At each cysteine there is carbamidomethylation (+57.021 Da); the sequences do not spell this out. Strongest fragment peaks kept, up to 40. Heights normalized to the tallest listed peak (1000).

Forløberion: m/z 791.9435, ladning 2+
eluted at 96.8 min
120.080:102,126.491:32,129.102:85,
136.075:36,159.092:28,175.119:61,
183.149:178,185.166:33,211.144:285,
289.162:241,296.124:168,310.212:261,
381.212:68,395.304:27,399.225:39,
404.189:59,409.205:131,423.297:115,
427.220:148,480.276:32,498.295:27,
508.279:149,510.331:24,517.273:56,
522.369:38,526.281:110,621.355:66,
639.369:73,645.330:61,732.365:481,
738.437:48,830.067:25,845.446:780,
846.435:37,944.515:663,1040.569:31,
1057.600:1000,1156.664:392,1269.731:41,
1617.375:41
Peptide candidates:
#1 ESPLVLVLSQLDNR | 99%
PTMs: none
Chemical formula: C69H119N19O23
Protein's organism: Sordaria macrospora
Observed mass: 1581.872 Da
Residues the ladder does not order: E1-L4
Explained peaks: 1057.600: y9, 845.446: y7, 944.515: y8, 732.365: y6, 1156.664: y10, 211.144: PL internal, 310.212: PLV internal, 289.162: y2, 183.149: PL-CO internal, 296.124: b3-H2O, 508.279: b5-H2O, 427.220: b4, 409.205: b4-H2O, 423.297: PLVL internal, 526.281: b5, 639.369: b6, 621.355: b6-H2O, 175.119: y1, 645.330: y5, 404.189: y3, 517.273: y4, 738.437: b7, 399.225: a4, 1040.569: y9-NH3, 498.295: a5

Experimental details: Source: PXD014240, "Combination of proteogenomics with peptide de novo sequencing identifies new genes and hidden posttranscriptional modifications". This sample is of Sordaria macrospora origin. The sample: strain: R19027 (wild type); genotype: wild type; genome: PRJNA391581; material: mycelium; time: 7 days; medium: BMM liquid medium; method: trypsin digestion, pH 8. Proteins were subjected to digestion with trypsin.